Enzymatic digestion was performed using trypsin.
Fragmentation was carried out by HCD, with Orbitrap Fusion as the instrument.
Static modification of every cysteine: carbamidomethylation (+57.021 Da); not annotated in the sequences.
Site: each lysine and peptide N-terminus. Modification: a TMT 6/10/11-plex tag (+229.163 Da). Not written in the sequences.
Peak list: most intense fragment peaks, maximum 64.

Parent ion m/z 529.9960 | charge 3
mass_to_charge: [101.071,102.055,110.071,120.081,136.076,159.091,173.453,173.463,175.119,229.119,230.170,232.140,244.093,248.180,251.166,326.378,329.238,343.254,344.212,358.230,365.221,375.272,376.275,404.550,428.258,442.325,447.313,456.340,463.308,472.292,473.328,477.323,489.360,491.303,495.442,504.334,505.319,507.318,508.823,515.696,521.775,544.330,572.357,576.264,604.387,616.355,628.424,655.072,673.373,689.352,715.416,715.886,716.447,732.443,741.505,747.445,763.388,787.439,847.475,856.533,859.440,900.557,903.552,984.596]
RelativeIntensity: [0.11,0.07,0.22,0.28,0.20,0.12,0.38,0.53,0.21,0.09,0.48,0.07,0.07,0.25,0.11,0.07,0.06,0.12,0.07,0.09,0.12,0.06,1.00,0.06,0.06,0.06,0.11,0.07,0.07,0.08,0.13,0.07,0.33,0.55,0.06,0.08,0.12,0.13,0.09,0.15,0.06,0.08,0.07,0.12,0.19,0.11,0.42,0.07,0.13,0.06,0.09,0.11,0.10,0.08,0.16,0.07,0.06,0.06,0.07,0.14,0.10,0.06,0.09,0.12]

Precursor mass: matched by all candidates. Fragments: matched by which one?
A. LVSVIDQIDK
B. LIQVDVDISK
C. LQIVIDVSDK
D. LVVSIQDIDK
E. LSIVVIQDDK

Candidate A.

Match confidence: almost certain, 99%
Assignments:
- imm. Q, 101.071
- intact tag, 230.170
- b1+, 343.254
- y1+, 376.275
- b2+, 442.325
- y2+, 491.303
- y3+, 604.387
- b4+, 628.424
- y4-NH3+, 715.416
- y4+, 732.443
- b5+, 741.505
- y5+, 847.475
- b6+, 856.533
- b7+, 984.596